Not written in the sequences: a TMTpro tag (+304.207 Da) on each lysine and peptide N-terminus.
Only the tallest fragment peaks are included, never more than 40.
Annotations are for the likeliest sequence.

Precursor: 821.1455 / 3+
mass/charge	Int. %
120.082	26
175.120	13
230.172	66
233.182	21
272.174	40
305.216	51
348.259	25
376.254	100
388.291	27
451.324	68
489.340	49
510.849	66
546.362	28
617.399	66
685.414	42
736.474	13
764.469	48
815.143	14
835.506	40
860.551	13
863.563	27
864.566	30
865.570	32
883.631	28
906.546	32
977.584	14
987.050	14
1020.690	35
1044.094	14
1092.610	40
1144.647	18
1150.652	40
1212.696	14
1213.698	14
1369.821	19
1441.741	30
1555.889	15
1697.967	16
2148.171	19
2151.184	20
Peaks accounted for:
- y1 +K, 451.324
- y2 +K, 883.631
- y3 +H, 1020.690
- y3++, 510.849
- y6 +SFD, 1369.821
- y6++, 685.414
- y8 +AD, 1555.889
- y10 +AA, 1697.967
- y13++ +GAF, 987.050
- b1 +A, 376.254
- b2 +I, 489.340
- b3 +G, 546.362
- b4 +A, 617.399
- b5 +F, 764.469
- b6 +A, 835.506
- b7 +A, 906.546
- b8 +A, 977.584
- b9 +D, 1092.610
- b12 +SFD, 1441.741
- a1, 348.259
- a5, 736.474
- precursor-H2O+++, 815.143
- imm. F, 120.082
- tag ion, 305.216
Sequence: AIGAFAAADSFDHKK
Confidence: 0.99
Mods: only the fixed ones; Precursor error: +8.1 ppm; Intensity explained: 68%; Source protein: Parvalbumin alpha (Pvalb, P32848)

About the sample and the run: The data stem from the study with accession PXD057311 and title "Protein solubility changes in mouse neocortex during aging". organism=Mus musculus. Conditions of this sample: run type: fraction series; material: neocortex; fraction: basic pH fraction 20. enzyme=trypsin. Acquired on Orbitrap Exploris 480 with HCD.